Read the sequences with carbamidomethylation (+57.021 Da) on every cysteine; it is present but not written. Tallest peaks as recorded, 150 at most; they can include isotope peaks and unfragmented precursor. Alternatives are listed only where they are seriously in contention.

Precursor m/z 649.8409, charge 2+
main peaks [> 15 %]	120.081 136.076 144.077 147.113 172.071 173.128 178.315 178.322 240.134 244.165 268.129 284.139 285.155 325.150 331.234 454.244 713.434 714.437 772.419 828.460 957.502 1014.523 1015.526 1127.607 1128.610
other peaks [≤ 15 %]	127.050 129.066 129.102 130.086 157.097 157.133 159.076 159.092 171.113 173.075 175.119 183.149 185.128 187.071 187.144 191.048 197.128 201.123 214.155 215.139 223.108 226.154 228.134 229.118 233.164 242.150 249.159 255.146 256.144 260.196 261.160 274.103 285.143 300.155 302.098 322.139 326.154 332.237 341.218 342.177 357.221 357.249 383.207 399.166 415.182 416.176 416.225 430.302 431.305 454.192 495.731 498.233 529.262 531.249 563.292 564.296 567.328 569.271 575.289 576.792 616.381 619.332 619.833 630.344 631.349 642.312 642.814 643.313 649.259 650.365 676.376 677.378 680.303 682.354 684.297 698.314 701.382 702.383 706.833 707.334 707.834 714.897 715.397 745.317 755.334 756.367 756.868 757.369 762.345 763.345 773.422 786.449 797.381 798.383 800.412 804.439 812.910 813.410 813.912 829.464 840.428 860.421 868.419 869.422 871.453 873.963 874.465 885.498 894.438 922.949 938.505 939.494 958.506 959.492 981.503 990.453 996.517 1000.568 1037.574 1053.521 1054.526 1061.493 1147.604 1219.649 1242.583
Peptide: [+43.0058]-QLGEDPWVAIK (confidence 85%)
Molecular formula: C59H91N15O18 | Calculated monoisotopic mass: 1297.6667 Da | Mass error: +0.5 ppm | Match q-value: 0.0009 | Measured neutral mass: 1297.667 Da
What each peak is:
- 129.102: y1-H2O
- 130.086: y1-NH3
- 144.077: a1
- 147.113: y1
- 157.133: internal AI-CO
- 159.076: internal GE-CO
- 159.092: immonium W
- 171.113: internal LG
- 172.071: b1
- 173.075: b1 M+1
- 185.128: internal AI
- 187.071: internal GE
- 256.144: internal PW-CO
- 260.196: y2
- 268.129: b2-NH3
- 284.139: internal PW
- 285.143: internal PW M+1
- 285.155: b2
- 300.155: internal LGE
- 302.098: internal GED
- 325.150: b3-NH3
- 326.154: b3-NH3 M+1
- 331.234: y3
- 332.237: y3 M+1
- 342.177: b3
- 357.221: y6++
- 383.207: internal PWV
- 399.166: internal DPW
- 415.182: internal LGED
- 430.302: y4
- 431.305: y4 M+1
- 454.192: b4-NH3
- 454.244: internal PWVA
- 498.233: internal DPWV
- 567.328: internal PWVAI
- 616.381: y5
- 713.434: y6
- 714.437: y6 M+1
- 828.460: y7
- 829.464: y7 M+1
- 939.494: y8-H2O
- 957.502: y8
- 958.506: y8 M+1
- 996.517: y9-H2O
- 1014.523: y9
- 1015.526: y9 M+1
- 1127.607: y10
- 1128.610: y10 M+1

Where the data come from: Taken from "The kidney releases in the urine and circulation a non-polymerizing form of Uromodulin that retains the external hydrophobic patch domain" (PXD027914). The sample: organism: Homo sapiens; method: Orbitrap Fusion Lumos, trypsin digest, EThcD. The protease used was trypsin. Dissociation method: HCD.